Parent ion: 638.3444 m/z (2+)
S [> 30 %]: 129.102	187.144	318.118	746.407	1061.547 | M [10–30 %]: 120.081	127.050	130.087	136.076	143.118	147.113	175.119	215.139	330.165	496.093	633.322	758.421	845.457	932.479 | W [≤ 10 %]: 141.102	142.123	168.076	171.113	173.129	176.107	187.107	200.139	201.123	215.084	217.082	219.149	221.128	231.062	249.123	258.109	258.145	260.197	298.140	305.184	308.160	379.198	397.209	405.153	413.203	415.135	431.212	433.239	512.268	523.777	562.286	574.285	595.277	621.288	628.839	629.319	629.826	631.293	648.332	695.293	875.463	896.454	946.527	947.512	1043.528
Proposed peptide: TIDTVIAEQSAK
Est. probability: 99%
PTMs: none
Calculated mass: 1274.6718 Da
Share of listed intensity explained: 54%
Bonds covered: 9 of 11
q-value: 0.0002
Measured neutral mass: 1274.674 Da
Order not shown by the fragments: T1-I2, S10-A11
Interpreted peaks: y1-H2O = 129.102; y1-NH3 = 130.087; y1 = 147.113; a2 = 187.144; y2-H2O = 200.139; y2-NH3 = 201.123; b2 = 215.139; internal DT = 217.082; internal EQ = 258.109; y3 = 305.184; y6-H2O^2 = 308.160; b3 = 330.165; b4-H2O = 413.203; b4 = 431.212; y4 = 433.239; b5-H2O = 512.268; y5 = 562.286; precursor-NH3^2 = 629.826; y6 = 633.322; y7 = 746.407; y8 = 845.457; y9 = 946.527; y10-H2O = 1043.528; y10 = 1061.547

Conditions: Proteolytic enzyme: trypsin. Recorded with HCD fragmentation (instrument: Q Exactive HF).